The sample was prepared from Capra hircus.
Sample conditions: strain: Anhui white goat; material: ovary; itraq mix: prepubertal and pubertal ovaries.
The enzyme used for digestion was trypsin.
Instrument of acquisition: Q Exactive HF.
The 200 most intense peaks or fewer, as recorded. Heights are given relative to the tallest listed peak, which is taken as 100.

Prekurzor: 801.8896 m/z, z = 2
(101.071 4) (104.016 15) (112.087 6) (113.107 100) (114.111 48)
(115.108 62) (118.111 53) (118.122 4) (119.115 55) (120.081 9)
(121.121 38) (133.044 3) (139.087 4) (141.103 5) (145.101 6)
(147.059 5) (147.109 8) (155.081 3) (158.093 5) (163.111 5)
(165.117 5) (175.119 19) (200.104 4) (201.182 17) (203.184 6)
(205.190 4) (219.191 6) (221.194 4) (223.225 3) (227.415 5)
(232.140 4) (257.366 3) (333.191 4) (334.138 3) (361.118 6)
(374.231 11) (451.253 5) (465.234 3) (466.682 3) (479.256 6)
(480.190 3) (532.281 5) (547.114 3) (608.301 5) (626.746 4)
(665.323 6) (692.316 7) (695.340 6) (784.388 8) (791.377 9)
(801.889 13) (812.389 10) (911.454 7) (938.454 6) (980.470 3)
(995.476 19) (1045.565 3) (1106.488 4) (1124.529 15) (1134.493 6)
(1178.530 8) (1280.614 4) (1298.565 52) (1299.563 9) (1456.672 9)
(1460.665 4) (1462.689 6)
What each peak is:
* 101.071 = immonium Q
* 112.087 = immonium R-NH3
* 113.107 = reporter
* 114.111 = reporter
* 115.108 = reporter
* 118.111 = reporter
* 118.122 = reporter
* 119.115 = reporter
* 121.121 = reporter
* 133.044 = immonium C(cam)
* 158.093 = y1-NH3
* 175.119 = y1
* 232.140 = y2
* 333.191 = y3
* 334.138 = internal EGF
* 479.256 = b1
* 532.281 = y5
* 608.301 = b2
* 665.323 = b3
* 692.316 = y6
* 791.377 = y7
* 801.889 = prec(2+)
* 812.389 = b4
* 911.454 = b5
* 938.454 = y8
* 995.476 = y9
* 1106.488 = y10-H2O
* 1124.529 = y10
Best match: [iTRAQ8plex]-C[Propionamide]EGFVC[Carbamidomethyl]AQTGR
Match confidence: 90%
Modifications: an iTRAQ 8-plex tag on the N-terminus, propionamide on C1 and carbamidomethylation on C6
Elemental formula: C59[13C]7H107N20[15N]O21S2
Precursor mass error: +3.1 ppm
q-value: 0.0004
Order taken from the database: A7-Q8